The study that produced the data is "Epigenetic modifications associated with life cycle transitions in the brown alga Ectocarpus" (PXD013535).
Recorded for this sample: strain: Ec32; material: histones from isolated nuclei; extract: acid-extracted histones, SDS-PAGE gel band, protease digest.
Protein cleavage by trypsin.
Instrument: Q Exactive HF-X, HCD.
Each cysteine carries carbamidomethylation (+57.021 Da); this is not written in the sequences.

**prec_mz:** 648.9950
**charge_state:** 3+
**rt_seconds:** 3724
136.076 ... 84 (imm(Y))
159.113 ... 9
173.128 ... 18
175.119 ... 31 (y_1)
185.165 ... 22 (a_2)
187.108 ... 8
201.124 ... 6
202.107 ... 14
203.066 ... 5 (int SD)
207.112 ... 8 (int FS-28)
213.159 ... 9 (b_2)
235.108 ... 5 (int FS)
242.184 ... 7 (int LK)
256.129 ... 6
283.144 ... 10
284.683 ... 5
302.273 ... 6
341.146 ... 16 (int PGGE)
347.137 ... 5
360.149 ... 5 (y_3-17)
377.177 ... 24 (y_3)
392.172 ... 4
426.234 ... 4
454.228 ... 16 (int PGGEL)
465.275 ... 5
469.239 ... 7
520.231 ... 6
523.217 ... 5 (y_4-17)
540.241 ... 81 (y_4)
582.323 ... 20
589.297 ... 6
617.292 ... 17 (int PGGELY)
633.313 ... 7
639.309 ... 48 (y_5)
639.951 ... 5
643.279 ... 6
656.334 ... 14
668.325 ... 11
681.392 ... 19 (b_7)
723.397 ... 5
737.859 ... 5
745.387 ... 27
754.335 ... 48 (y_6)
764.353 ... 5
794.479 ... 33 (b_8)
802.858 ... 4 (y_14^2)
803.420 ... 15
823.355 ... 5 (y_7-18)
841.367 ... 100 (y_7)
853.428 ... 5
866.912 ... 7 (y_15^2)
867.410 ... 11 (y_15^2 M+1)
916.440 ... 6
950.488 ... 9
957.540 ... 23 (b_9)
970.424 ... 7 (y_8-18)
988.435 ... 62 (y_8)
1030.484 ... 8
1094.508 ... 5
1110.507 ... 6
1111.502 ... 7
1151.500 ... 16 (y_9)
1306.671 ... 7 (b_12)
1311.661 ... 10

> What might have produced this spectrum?
#1 VLKPGGELYFSDVYSDR | 0.99

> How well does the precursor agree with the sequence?
The expected m/z is 648.9949, making the error +0.1 ppm.

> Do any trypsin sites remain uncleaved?
No, none.